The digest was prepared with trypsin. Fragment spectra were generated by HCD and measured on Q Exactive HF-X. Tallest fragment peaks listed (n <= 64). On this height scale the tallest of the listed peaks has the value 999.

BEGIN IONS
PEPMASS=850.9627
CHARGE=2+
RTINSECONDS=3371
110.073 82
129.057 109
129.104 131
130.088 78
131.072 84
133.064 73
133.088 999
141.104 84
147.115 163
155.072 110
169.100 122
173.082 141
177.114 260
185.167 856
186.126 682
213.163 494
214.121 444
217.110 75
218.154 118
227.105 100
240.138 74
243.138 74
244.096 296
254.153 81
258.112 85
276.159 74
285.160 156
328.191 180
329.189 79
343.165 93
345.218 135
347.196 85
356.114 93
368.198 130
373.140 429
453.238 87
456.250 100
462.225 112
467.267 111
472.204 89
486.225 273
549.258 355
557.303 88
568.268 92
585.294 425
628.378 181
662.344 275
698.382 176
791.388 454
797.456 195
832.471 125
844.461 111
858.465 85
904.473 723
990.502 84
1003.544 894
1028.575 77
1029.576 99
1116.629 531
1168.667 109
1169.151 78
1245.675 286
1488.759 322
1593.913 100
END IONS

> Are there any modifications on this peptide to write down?
Modifications to report: none.

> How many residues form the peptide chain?
15 residues long.

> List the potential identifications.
{"LVDQEIVLEISDEAK": "near certain, 99%"}

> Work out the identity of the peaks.
147.115 = y_1, 218.154 = y_2, 347.196 = y_3, 462.225 = y_4, 549.258 = y_5, 662.344 = y_6, 791.388 = y_7, 904.473 = y_8, 1003.544 = y_9, 1116.629 = y_10, 1245.675 = y_11, 1488.759 = y_13, 213.163 = b_2, 328.191 = b_3, 456.250 = b_4, 585.294 = b_5, 698.382 = b_6, 797.456 = b_7, 129.104 = y_1-18, 130.088 = y_1-17, 329.189 = y_3-18, 568.268 = b_5-17, 185.167 = a_2, 557.303 = a_5, 243.138 = internal EI, 244.096 = internal DQ, 258.112 = internal QE, 343.165 = internal VDQ, 373.140 = internal DQE, 486.225 = internal DQEI
Likely interfering peptide: NVATVVFSHPPIGTVGLTEPAAIEK, charge 3, m/z 849.81; its peaks: 214.121 = b_2, 276.159 = y_2, 285.160 = b_3, 628.378 = y_6, 858.465 = y_8, 1028.575 = y_10